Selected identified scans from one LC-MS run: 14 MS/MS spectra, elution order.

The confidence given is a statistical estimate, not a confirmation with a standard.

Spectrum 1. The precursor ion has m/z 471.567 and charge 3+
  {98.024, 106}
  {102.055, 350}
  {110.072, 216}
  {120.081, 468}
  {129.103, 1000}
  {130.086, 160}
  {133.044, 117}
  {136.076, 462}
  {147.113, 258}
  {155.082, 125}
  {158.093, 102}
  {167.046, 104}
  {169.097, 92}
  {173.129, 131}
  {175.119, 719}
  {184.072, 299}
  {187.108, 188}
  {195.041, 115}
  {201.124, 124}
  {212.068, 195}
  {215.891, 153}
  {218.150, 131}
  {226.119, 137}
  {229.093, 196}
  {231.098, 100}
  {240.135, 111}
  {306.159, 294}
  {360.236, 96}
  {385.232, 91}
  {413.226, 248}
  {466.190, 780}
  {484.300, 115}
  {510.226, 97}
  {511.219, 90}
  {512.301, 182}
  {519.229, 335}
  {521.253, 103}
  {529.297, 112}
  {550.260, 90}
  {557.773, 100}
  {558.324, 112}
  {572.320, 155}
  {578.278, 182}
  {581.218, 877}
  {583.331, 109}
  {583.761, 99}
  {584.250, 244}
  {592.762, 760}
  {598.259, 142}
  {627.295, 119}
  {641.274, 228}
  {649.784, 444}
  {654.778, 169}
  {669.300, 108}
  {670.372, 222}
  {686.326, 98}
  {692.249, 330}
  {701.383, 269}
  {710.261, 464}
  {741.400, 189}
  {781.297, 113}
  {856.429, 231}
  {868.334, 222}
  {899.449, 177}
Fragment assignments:
175.119 y1 +R
583.331 y5
670.372 y6 +S
741.400 y7 +A
856.429 y8 +D
521.253 y11^2+ +GGA
578.278 y13^2+ +GG
158.093 y1-NH3
240.135 b3-H2O
110.072 Imm-H
Candidates, best first:
1) GSLGGGGADASSAHLR	very likely

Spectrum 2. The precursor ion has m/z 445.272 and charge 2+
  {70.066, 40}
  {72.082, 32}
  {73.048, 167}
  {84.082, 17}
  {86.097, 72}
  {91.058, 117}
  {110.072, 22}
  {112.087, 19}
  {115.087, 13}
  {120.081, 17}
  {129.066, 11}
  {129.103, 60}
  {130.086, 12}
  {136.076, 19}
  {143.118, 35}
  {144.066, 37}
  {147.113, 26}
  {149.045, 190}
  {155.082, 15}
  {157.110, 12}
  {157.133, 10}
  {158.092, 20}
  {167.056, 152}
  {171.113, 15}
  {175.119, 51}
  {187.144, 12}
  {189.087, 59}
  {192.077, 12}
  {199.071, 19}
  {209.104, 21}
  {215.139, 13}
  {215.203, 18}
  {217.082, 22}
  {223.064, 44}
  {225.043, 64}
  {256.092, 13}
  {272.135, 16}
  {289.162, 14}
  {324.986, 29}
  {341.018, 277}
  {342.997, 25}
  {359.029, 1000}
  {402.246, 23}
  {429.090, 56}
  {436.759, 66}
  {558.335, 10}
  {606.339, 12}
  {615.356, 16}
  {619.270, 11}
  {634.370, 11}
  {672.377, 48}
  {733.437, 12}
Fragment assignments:
175.119 y1 +R
289.162 y3 +GG
634.370 y6 +VVF
733.437 y7 +V
157.110 y1-H2O
158.092 y1-NH3
272.135 y3-NH3
436.759 precursor-NH3^2+
72.082 Imm-V
112.087 Imm-R-NH3
120.081 Imm-F
Candidates, best first:
1) RVVVFGGR	very likely
Further peaks fit a co-eluting peptide: DTGGGVLNR (2+, m/z 444.73): b2 217.082, y3 402.246, y5 558.335, y6 615.356, y7 672.377

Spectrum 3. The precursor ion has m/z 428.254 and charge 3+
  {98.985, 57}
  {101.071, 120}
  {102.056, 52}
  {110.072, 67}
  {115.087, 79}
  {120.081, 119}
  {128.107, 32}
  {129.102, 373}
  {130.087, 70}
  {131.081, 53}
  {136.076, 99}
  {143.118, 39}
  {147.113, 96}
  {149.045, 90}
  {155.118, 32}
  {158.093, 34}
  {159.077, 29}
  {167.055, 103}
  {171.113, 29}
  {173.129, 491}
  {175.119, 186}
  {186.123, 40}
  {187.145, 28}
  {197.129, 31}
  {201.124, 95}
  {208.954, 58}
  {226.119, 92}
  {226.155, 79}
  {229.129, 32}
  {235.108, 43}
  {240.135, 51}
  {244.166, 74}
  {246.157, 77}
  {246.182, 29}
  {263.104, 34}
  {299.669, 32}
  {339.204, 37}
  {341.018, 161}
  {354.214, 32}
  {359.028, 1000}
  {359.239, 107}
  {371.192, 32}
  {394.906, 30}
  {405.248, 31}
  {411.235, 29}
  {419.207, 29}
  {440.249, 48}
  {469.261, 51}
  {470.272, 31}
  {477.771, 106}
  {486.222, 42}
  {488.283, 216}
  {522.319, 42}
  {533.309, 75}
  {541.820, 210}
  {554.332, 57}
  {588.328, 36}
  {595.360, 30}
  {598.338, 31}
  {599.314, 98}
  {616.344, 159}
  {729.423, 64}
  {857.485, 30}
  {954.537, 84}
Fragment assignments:
175.119 y1 +R
246.157 y2 +A
359.239 y3 +I
488.283 y4 +E
616.344 y5 +Q
729.423 y6 +L
857.485 y7 +Q
954.537 y8 +P
477.771 y8^2+
541.820 y9^2+ +K
201.124 b2 +TV
554.332 b5 +KPQ
158.093 y1-NH3
229.129 y2-NH3
470.272 y4-H2O
599.314 y5-NH3
299.669 y5-H2O^2+
469.261 y8-NH3^2+
533.309 y9-NH3^2+
173.129 a2
339.204 PQL internal
354.214 KPQ internal
371.192 LQE internal
101.071 Imm-Q
102.056 Imm-E
Candidates, best first:
1) TVKPQLQEIAR	near certain

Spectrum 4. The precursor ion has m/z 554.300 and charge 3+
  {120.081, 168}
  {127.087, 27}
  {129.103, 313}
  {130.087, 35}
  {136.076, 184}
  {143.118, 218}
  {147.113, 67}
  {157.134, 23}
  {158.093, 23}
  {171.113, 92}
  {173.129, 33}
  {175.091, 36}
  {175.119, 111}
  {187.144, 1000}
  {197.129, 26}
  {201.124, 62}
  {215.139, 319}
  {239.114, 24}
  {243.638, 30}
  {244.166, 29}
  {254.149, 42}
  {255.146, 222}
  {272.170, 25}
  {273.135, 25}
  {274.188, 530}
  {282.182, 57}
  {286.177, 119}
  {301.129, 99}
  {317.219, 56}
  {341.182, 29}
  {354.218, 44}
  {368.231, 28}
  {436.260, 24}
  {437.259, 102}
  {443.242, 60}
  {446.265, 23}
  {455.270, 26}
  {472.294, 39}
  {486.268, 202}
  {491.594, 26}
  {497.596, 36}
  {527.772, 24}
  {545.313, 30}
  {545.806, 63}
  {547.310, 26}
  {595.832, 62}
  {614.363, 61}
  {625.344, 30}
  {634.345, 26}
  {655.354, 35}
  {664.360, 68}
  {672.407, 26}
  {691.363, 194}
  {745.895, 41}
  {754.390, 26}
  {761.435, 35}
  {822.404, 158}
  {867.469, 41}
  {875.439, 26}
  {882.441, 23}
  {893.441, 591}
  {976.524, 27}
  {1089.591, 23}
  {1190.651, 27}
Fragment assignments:
175.119 y1 +R
274.188 y2 +V
486.268 y4 +PD
243.638 y4^2+
614.363 y5 +K
761.435 y6 +F
976.524 y8 +NT
545.313 y9^2+ +L
1190.651 y10 +T
595.832 y10^2+
664.360 y11^2+ +H
443.242 y11^3+
745.895 y12^2+ +Y
497.596 y12^3+
171.113 b2 +AV
158.093 y1-NH3
655.354 y11-H2O^2+
882.441 b8-H2O
143.118 a2
341.182 KPD internal
120.081 Imm-F
136.076 Imm-Y
Candidates, best first:
1) AVYHTLNTFKPDVR	near certain
Further peaks fit a co-eluting peptide: TIAMGSTEGLK (2+, m/z 554.29): y1 147.113, b2 215.139, b3 286.177, y3 317.219, y4 446.265, y5 547.310, y6 634.345, y7 691.363, y8 822.404, y9 893.441

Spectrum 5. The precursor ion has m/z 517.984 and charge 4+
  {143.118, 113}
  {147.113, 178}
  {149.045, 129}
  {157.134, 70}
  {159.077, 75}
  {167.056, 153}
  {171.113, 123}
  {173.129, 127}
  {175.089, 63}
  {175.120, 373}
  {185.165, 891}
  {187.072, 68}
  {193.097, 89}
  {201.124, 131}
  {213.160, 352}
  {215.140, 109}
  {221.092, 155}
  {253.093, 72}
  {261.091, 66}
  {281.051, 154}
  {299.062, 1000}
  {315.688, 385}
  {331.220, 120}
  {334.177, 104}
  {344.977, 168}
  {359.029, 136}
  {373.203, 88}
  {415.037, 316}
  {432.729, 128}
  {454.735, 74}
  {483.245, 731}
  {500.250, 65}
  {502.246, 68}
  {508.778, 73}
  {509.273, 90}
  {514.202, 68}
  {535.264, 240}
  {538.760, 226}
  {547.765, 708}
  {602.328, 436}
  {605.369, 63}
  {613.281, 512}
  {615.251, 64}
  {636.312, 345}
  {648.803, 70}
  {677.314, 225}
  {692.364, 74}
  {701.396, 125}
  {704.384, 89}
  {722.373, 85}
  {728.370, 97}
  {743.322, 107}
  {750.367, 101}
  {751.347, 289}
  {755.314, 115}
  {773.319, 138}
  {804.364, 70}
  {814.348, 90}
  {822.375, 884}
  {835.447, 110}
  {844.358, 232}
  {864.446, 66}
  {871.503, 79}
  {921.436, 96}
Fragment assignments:
175.120 y1 +R
331.220 y2 +R
315.688 y5^2+ +AVE
373.203 y6^2+ +D
454.735 y7^2+ +Y
483.245 y8^2+ +G
547.765 y9^2+ +E
613.281 y10^2+ +M
648.803 y11^2+ +A
677.314 y12^2+ +G
514.202 b4
615.251 b5 +T
773.319 b7 +TG
844.358 b8 +A
728.370 y6-NH3
538.760 y9-H2O^2+
755.314 b7-H2O
Candidates, best first:
1) NFHDTTGAMEGYDAVERR	near certain

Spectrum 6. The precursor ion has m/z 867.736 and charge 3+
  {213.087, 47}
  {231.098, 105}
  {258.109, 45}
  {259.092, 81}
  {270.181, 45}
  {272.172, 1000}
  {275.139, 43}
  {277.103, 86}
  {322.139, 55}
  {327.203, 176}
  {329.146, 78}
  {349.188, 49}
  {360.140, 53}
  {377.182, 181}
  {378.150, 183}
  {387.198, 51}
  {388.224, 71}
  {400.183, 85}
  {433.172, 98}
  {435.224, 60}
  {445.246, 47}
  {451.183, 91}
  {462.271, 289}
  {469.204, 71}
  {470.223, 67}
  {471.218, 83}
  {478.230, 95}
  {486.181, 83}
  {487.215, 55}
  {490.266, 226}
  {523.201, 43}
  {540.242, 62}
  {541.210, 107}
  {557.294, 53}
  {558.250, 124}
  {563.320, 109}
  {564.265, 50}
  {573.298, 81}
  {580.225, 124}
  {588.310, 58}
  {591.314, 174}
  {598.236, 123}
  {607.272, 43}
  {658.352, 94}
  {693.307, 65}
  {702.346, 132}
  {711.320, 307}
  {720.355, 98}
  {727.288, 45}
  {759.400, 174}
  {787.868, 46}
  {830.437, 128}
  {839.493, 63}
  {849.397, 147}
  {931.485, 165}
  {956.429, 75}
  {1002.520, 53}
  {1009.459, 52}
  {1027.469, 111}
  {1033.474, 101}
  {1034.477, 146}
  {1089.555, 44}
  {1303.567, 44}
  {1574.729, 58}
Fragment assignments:
272.172 y2 +PR
387.198 y3 +D
658.352 y6 +TAV
759.400 y7 +T
830.437 y8 +A
931.485 y9 +T
1002.520 y10 +A
1089.555 y11 +S
1574.729 y16
787.868 y16^2+
329.146 b4
400.183 b5 +A
471.218 b6 +A
558.250 b7 +S
956.429 b11
1027.469 b12 +A
540.242 b7-H2O
1009.459 b12-H2O
258.109 AAD internal
470.223 PETAA internal
486.181 PDTGD internal
Candidates, best first:
1) AAADAASPETAAPDTGDSATATTAVDPR	near certain

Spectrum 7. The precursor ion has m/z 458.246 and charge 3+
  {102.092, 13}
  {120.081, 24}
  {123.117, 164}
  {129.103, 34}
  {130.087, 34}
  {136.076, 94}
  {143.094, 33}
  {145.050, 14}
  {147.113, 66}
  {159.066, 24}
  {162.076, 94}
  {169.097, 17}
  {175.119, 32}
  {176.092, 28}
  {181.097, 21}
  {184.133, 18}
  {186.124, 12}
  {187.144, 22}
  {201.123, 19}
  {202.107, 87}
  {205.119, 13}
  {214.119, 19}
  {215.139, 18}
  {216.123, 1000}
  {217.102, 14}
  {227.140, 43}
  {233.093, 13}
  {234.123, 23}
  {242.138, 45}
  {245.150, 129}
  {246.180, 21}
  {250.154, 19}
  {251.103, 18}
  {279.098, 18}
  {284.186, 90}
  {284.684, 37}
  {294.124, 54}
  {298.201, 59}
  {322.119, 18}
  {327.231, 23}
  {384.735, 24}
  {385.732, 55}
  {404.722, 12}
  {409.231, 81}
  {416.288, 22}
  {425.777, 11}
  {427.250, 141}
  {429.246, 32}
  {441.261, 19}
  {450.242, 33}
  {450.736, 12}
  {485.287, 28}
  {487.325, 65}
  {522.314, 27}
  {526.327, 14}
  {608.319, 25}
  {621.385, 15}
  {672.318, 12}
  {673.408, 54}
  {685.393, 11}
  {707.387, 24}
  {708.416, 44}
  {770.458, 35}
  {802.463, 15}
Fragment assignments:
175.119 y1 +R
409.231 y3 +PH
205.119 y3^2+
522.314 y4 +L
621.385 y5 +V
708.416 y6 +S
279.098 b2 +YD
251.103 a2
136.076 Imm-Y
Candidates, best first:
1) YDTATISVLPHR	very likely

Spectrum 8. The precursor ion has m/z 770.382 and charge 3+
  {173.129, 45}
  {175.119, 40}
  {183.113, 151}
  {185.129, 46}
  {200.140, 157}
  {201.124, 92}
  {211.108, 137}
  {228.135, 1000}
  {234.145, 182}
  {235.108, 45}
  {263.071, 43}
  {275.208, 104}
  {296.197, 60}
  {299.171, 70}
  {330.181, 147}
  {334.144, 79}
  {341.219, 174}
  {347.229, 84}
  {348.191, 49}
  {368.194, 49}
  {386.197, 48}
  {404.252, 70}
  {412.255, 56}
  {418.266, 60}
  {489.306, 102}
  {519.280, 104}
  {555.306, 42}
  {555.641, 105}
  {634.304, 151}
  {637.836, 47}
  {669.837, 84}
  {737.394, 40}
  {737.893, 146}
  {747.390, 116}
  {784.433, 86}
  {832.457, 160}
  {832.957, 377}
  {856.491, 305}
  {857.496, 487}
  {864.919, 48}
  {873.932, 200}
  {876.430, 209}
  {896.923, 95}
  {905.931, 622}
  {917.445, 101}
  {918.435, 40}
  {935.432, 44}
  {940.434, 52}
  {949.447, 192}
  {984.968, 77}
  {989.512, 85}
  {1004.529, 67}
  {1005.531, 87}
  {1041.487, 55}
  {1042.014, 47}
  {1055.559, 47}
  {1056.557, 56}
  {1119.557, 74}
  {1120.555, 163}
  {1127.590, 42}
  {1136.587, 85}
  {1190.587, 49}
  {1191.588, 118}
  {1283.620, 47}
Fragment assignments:
275.208 y2 +KK
404.252 y3 +E
519.280 y4 +D
634.304 y5 +D
747.390 y6 +I
876.430 y7 +E
989.512 y8 +I
1136.587 y9 +F
1283.620 y10 +M(+15.99)
905.931 y16^2+
949.447 y17^2+ +S
984.968 y18^2+ +A
228.135 b2 +LN
341.219 b3 +I
412.255 b4 +A
1119.557 y9-NH3
873.932 y16-CH4SO^2+
896.923 y16-H2O^2+
917.445 y17-CH4SO^2+
940.434 y17-H2O^2+
211.108 b2-NH3
200.140 a2
185.129 IA internal
299.171 NIA internal
Candidates, best first:
1) LNIASPGTGSQM(+15.99)FIEIDDEKK	near certain

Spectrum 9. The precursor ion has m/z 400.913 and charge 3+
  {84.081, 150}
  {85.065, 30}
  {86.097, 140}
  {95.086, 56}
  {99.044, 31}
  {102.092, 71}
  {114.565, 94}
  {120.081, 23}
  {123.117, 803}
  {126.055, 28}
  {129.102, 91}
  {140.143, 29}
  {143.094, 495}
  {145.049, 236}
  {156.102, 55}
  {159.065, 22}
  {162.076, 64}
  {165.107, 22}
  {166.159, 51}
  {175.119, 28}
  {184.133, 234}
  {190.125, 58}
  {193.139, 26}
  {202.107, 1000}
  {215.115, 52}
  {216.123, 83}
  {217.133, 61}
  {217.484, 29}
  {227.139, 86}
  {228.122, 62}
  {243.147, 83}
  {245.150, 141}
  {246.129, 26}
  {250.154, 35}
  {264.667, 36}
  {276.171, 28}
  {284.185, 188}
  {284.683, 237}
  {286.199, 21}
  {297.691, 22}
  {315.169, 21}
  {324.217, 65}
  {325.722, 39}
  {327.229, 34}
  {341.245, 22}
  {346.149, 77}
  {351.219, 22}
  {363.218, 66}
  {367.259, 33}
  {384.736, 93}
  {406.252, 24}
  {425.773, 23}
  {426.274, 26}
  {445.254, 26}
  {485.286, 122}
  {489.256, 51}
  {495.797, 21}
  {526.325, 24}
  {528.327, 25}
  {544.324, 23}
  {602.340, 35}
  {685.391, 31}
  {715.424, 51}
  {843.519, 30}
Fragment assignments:
175.119 y1 +R
489.256 y3 +WQ
602.340 y4 +I
715.424 y5 +L
843.519 y6 +K
495.797 y7^2+ +F
544.324 y8^2+ +P
363.218 y8^3+
84.081 Imm-K-NH3
86.097 Imm-L/I
120.081 Imm-F
Candidates, best first:
1) LPFKLIWQR	very likely

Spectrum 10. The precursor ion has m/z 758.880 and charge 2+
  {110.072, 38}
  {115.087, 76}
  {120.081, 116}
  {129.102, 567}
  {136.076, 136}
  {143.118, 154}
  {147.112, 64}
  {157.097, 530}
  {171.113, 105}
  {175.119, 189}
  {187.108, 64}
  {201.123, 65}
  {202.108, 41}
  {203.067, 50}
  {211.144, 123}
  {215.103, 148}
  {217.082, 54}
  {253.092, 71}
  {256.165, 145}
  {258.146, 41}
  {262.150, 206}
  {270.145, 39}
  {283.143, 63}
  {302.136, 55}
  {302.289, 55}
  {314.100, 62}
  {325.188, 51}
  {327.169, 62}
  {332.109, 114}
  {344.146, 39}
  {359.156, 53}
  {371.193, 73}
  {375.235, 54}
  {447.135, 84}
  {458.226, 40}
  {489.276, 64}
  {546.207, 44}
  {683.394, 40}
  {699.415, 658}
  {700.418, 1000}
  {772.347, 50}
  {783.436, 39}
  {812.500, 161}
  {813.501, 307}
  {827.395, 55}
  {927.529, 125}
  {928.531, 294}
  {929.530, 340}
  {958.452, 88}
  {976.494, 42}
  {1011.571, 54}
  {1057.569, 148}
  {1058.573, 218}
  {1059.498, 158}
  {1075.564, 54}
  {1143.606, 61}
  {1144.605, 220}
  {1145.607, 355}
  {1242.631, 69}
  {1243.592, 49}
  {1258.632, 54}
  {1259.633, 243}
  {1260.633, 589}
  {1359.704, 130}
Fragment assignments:
147.112 y1 +K
772.347 y6
958.452 y8 +SV
1059.498 y9 +T
1259.633 y11 +SL
171.113 b2 +GI
258.146 b3 +S
129.102 y1-H2O
201.123 y2-NH3
327.169 b4-H2O
143.118 a2
120.081 Imm-F
136.076 Imm-Y
Candidates, best first:
1) GISSLTSVDFEYAK	very likely

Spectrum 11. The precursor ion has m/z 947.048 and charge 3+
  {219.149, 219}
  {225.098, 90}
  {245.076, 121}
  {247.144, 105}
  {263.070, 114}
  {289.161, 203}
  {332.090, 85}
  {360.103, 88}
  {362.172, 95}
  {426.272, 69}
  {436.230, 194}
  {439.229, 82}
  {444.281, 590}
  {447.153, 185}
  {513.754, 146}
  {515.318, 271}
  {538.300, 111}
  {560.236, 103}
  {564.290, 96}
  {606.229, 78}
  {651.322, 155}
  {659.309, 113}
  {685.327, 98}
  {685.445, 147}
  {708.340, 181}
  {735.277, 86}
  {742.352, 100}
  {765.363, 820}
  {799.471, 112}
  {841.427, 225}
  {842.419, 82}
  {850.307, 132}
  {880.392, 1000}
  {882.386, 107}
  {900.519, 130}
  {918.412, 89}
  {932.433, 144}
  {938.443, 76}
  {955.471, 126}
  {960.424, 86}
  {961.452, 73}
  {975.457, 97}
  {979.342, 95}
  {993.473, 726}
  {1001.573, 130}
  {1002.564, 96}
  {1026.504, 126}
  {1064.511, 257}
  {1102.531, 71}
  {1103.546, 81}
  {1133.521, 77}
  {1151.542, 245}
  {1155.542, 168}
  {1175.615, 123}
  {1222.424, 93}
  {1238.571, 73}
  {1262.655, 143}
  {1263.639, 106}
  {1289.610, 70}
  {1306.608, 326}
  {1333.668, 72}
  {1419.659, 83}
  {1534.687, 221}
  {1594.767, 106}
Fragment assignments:
289.161 y3 +GGR
436.230 y4 +F
564.290 y5 +Q
651.322 y6 +S
708.340 y7 +G
765.363 y8 +G
880.392 y9 +D
993.473 y10 +L
1064.511 y11 +A
1151.542 y12 +S
247.144 b2 +FV
362.172 b3 +D
735.277 b6 +EDE
850.307 b7 +D
979.342 b8 +E
1222.424 b11 +GGE
975.457 y10-H2O
1133.521 y12-H2O
219.149 a2
245.076 DE internal
263.070 DM(+15.99) internal
360.103 DED internal
Candidates, best first:
1) FVDEDEDEGGEGFDM(+15.99)SALDGGSQFGGR	near certain

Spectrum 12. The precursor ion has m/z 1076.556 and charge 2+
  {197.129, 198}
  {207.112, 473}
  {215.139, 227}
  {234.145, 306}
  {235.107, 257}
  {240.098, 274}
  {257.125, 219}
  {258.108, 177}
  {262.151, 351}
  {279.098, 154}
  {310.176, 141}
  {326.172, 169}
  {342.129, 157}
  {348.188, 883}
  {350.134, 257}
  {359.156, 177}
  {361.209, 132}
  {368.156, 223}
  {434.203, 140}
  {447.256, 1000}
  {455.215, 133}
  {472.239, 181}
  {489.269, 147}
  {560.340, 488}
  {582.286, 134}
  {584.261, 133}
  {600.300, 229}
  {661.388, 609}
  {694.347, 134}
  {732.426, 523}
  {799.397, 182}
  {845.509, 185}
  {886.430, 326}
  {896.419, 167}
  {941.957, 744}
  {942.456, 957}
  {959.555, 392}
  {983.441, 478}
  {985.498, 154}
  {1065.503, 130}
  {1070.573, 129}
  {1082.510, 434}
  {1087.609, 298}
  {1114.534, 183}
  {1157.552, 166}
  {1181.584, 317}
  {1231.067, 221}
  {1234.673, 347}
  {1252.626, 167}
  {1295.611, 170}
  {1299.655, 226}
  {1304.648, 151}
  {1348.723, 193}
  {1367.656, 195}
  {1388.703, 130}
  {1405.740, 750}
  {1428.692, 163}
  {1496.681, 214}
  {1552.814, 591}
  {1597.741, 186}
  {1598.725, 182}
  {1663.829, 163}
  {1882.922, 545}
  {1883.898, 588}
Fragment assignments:
234.145 y2 +SK
348.188 y3 +N
447.256 y4 +V
560.340 y5 +I
661.388 y6 +T
732.426 y7 +A
845.509 y8 +L
959.555 y9 +N
1087.609 y10 +Q
1234.673 y11 +F
1348.723 y12 +N
1405.740 y13 +G
1552.814 y14 +F
215.139 b2 +LT
472.239 b4 +EQ
600.300 b5 +Q
1065.503 b9
197.129 b2-H2O
326.172 b3-H2O
455.215 b4-NH3
582.286 b5-H2O
240.098 EQ-H2O internal
257.125 QQ internal
258.108 EQ internal
359.156 TEQ internal
Candidates, best first:
1) LTEQQFGNFQNLATIVNSK	near certain

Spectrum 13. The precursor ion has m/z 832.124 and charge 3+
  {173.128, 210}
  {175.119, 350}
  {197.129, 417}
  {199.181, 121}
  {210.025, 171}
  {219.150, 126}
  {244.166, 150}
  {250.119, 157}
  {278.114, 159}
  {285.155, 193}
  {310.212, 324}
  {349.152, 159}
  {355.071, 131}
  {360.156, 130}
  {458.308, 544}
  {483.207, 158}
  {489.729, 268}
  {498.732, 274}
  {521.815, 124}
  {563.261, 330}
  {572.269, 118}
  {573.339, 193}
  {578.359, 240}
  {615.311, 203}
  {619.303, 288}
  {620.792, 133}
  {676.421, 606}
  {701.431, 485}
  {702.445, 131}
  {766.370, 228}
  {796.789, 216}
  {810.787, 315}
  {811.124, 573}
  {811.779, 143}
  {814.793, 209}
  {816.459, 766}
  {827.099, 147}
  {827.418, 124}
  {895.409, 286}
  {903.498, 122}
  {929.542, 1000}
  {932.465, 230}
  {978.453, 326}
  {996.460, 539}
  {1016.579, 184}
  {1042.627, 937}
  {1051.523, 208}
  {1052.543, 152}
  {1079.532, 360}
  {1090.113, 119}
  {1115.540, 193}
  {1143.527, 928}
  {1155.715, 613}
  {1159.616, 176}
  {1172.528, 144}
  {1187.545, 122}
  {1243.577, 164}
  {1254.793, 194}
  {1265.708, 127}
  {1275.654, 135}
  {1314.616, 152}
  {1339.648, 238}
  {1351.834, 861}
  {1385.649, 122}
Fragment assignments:
175.119 y1 +R
458.308 y4 +GII
573.339 y5 +D
701.431 y6 +K
816.459 y7 +D
929.542 y8 +I
1042.627 y9 +L
521.815 y9^2+
1155.715 y10 +I
578.359 y10^2+
1254.793 y11 +V
1351.834 y12 +P
676.421 y12^2+
619.303 b5
766.370 b6 +F
895.409 b7 +E
996.460 b8 +T
498.732 b8^2+
1143.527 b9 +F
572.269 b9^2+
620.792 b10^2+ +P
1339.648 b11 +V
932.465 b8-CH4SO
978.453 b8-H2O
489.729 b8-H2O^2+
1079.532 b9-CH4SO
563.261 b9-H2O^2+
1275.654 b11-CH4SO
1115.540 a9
810.787 precursor-CH4SO^3+
197.129 PV internal
310.212 PVI internal
811.124 precursor-CH4SO^3+ iso1
Candidates, best first:
1) RM(+15.99)PAFFETFPVILIDKDGIIR	near certain

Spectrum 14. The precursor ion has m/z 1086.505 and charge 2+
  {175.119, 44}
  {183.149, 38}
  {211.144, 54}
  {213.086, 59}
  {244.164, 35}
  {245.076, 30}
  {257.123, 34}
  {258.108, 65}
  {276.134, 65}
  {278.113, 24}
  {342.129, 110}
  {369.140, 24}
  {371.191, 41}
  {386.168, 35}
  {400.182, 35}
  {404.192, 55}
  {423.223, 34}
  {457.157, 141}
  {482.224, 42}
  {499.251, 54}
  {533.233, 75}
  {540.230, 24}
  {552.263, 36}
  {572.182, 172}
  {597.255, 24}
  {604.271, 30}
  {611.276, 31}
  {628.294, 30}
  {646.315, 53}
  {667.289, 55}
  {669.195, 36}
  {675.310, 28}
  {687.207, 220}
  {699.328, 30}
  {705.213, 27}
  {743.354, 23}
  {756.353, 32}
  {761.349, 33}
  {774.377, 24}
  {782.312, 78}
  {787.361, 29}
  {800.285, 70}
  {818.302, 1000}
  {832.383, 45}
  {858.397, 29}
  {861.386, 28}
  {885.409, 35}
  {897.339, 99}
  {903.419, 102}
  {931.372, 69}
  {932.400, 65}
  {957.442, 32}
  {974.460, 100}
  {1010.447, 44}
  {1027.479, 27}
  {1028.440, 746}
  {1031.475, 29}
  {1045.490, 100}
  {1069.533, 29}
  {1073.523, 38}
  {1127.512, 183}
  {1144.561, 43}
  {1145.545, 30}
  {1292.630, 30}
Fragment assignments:
818.302 y7
1028.440 y9 +PL
1127.512 y10 +V
276.134 b2 +FQ
404.192 b3 +Q
533.233 b4 +E
646.315 b5 +I
761.349 b6 +D
832.383 b7 +A
903.419 b8 +A
974.460 b9 +A
1045.490 b10 +A
1144.561 b11 +V
800.285 y7-H2O
885.409 b8-H2O
1027.479 b10-H2O
183.149 PL-CO internal
211.144 PL internal
213.086 PD internal
245.076 DE internal
257.123 QQ internal
258.108 QE internal
342.129 PDE internal
371.191 QEI internal
386.168 QQE internal
423.223 PLPD internal
457.157 PDED internal
499.251 QQEI internal
552.263 PLPDE internal
572.182 PDEDD internal
667.289 PLPDED internal
687.207 PDEDDD internal
Candidates, best first:
1) FQQEIDAAAAVPLPDEDDDL	near certain

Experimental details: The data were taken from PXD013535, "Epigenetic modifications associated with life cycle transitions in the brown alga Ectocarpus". Material from Ectocarpus siliculosus was analysed. Experimental condition: strain: Ec32; material: histones from isolated nuclei; extract: acid-extracted histones, SDS-PAGE gel band, protease digest. Digest: trypsin. Fragmentation: HCD; instrument: Q Exactive HF-X.